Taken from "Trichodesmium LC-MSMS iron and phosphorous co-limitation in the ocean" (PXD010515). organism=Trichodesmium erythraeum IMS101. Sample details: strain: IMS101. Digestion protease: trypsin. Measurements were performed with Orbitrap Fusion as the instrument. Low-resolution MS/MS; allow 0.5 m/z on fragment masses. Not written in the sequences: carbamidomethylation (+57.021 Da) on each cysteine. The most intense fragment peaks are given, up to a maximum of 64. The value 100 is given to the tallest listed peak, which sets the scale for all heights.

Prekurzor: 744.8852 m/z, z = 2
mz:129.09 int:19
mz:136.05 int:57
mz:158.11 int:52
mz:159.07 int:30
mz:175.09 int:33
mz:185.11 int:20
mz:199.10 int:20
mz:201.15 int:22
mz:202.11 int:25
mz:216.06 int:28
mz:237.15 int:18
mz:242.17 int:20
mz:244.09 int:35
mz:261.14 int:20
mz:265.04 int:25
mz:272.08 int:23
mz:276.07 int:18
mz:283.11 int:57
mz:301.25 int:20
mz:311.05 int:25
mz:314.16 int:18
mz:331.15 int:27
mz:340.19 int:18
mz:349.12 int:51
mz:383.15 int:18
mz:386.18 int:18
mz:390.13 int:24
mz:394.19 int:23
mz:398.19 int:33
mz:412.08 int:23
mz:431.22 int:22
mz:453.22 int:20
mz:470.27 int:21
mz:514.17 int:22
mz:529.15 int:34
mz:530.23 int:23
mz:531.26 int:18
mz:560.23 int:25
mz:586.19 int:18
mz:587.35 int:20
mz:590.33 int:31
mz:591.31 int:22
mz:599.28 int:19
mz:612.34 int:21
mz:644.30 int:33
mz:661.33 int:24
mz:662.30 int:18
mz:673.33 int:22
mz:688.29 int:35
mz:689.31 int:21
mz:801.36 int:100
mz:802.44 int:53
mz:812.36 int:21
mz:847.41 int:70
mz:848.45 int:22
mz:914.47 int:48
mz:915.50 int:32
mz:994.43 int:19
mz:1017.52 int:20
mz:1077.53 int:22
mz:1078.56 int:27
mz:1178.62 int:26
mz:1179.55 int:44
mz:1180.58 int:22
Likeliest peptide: FYTYILQQWAR (confidence 0.99)
PTMs: none | Elemental formula: C73H101N17O17 | Calculated monoisotopic mass: 1487.7561 Da | Mass error: -0.2 ppm | Intensity explained: 33% | Protein: Inosine/uridine-preferring nucleoside hydrolase (Tery_3465, Q10YW8) | Residues: 297-307
Annotation:
imm. Y	136.05
imm. W	159.07
y1	175.09
a2	283.11
b2	311.05
b3-H2O	394.19
b3	412.08
y4	560.23
y5	688.29
y6	801.36
y6 isotope	802.44
y7	914.47
y7 isotope	915.50
y8	1077.53
y9	1178.62